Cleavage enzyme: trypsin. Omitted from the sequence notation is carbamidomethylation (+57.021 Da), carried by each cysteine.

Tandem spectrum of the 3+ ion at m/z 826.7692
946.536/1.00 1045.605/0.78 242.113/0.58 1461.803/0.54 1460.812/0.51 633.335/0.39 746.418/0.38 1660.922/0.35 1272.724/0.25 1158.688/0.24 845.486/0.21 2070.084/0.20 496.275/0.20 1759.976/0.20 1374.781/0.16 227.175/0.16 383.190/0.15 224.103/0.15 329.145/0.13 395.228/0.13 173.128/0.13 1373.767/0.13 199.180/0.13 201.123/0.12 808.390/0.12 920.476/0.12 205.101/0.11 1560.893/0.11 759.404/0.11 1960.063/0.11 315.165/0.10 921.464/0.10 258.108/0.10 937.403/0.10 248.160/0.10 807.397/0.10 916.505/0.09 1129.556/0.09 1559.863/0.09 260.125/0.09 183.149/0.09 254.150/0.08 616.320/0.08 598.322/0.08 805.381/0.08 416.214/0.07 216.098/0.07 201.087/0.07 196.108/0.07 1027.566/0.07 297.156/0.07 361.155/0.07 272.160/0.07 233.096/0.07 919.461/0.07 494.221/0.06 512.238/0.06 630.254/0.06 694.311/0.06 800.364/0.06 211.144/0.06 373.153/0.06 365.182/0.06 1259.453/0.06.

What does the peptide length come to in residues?
Its length is 23 residues.

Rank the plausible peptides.
GTTMQEAVTVSTNLVTVLHTFTK - 99%

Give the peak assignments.
int VT-CO (173.128), int EA (201.087), int VT (201.123), int TM-CO (205.101), int TN (216.098), int TM (233.096), b3-H2O (242.113), y2 (248.160), int AVT-H2O (254.150), int QE (258.108), b3 (260.125), int AVT (272.160), int QEA (329.145), int TMQ (361.155), b4-H2O (373.153), y3 (395.228), int STNL (416.214), y4 (496.275), b6-H2O (630.254), y5 (633.335), y6 (746.418), b8-H2O (800.364), y7 (845.486), y8 (946.536), y9 (1045.605), y10 (1158.688), y11 (1272.724), y12 (1373.767), y12 iso1 (1374.781), y13 (1460.812), y13 iso1 (1461.803), y14 (1559.863), y15 (1660.922), y16 (1759.976), y18 (1960.063)

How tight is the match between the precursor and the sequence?
A theoretical m/z of 826.7685 puts the error at +0.9 ppm.